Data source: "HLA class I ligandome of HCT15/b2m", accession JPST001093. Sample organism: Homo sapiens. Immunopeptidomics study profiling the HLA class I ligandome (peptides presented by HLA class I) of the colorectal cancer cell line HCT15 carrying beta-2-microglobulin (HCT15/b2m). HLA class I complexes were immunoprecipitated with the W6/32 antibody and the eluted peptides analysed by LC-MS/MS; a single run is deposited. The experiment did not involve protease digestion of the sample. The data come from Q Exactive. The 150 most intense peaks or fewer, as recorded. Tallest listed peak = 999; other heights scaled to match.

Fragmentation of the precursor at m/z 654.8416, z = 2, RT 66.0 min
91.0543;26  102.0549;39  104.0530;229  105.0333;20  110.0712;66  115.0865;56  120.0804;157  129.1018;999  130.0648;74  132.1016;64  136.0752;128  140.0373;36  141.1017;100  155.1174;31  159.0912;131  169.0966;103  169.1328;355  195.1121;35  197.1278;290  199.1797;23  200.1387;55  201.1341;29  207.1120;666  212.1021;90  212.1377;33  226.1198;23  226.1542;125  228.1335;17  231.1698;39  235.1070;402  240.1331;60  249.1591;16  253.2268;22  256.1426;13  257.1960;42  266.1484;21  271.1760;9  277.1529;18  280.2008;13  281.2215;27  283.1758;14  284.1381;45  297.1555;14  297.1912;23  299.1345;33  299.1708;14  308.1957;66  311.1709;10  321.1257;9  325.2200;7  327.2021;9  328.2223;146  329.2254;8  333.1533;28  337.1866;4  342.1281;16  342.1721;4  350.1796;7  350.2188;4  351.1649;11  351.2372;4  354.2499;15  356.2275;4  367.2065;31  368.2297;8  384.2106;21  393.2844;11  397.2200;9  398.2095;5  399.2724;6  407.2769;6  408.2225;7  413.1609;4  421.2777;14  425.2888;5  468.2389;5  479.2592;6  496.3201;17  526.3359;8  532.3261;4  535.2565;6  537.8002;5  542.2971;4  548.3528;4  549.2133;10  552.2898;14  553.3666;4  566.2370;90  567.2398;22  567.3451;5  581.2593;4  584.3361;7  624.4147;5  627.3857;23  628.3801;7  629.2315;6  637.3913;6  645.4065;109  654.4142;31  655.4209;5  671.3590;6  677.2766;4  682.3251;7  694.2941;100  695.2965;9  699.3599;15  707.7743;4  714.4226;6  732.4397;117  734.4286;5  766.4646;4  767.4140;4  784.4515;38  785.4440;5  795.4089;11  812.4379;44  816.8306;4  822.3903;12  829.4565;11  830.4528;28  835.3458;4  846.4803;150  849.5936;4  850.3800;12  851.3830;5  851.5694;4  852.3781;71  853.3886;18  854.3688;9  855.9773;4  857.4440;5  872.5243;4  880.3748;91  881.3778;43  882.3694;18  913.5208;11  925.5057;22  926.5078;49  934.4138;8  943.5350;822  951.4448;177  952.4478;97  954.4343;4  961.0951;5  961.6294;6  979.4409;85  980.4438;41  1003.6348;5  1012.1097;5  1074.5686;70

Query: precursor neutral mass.
Mass (neutral) 1307.669 Da, computed as (m/z − 1.00728) × 2.

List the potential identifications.
1) SFMPNSPRFLL (firm, 99%)

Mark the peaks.
imm(M) = 104.0530 | imm(F) = 120.0804 | y1 = 132.1016 | a2 = 207.1120 | b2 = 235.1070 | internal PNS = 299.1345 | y4 = 548.3528 | internal PNSPR = 552.2898 | y5-NH3 = 628.3801 | y5 = 645.4065 | internal PNSPRF = 699.3599 | y6-H2O = 714.4226 | y6 = 732.4397 | y7-NH3 = 829.4565 | y7 = 846.4803 | y8-NH3 = 926.5078 | y8 = 943.5350 | y9 = 1074.5686
Likely co-fragmented peptide: RYMDQWVPVI, charge 2, m/z 653.84; its peaks: y2 = 231.1698 | y3 = 328.2223 | b4 = 566.2370 | b5 = 694.2941 | b6 = 880.3748 | b7 = 979.4409